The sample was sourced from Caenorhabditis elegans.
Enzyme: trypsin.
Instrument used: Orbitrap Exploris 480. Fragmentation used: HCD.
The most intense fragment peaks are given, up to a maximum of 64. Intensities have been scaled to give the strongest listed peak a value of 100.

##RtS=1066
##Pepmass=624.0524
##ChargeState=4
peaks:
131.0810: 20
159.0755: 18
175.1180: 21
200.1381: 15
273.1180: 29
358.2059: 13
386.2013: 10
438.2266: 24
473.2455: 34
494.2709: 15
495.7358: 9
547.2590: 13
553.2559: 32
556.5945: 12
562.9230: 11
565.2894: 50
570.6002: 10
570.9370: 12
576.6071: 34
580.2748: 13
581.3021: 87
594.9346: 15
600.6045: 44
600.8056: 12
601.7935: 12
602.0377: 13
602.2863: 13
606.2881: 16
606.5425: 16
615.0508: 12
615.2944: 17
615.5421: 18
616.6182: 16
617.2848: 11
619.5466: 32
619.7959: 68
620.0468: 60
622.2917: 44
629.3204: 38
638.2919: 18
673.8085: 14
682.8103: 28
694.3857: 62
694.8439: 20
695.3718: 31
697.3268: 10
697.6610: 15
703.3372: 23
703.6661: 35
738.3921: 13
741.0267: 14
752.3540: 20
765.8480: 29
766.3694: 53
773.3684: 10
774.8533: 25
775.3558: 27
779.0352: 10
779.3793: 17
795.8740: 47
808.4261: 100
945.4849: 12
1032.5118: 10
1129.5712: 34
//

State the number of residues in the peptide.
The peptide has 23 residues.

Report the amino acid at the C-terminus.
That is arginine (R).

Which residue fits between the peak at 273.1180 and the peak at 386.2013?
For a gap of 113.0833, the match is leucine or isoleucine (L/I), with residue mass 113.0841.

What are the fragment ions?
175.12 = y1 | 494.27 = y4 | 581.30 = y5 | 694.39 = y6 | 808.43 = y7 | 945.48 = y8 | 473.25 = y8++ | 1032.51 = y9 | 1129.57 = y10 | 565.29 = y10++ | 600.81 = y11++ | 694.84 = y13++ | 752.35 = y14++ | 795.87 = y15++ | 576.61 = y16+++ | 622.29 = y17+++ | 703.34 = y19+++ | 741.03 = y20+++ | 779.04 = y21+++ | 606.29 = y22++++ | 159.08 = b2 | 273.12 = b3 | 386.20 = b4 | 629.32 = b6 | 495.74 = b9++ | 553.26 = b10++ | 682.81 = b13++ | 774.85 = b15++ | 600.60 = b17+++ | 638.29 = b18+++ | 673.81 = b13-H2O++ | 765.85 = b15-H2O++ | 131.08 = a2 | 358.21 = a4 | 619.55 = p-H2O++++ | 619.80 = p-NH3++++ | 606.54 = y22++++ iso1 | 620.05 = p-NH3++++ iso1 | 703.67 = y19+++ iso1 | 775.36 = b15++ iso1

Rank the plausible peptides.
{"ASNIKDHHSDSTAPSHNLSTAFR": "firm, 99%"}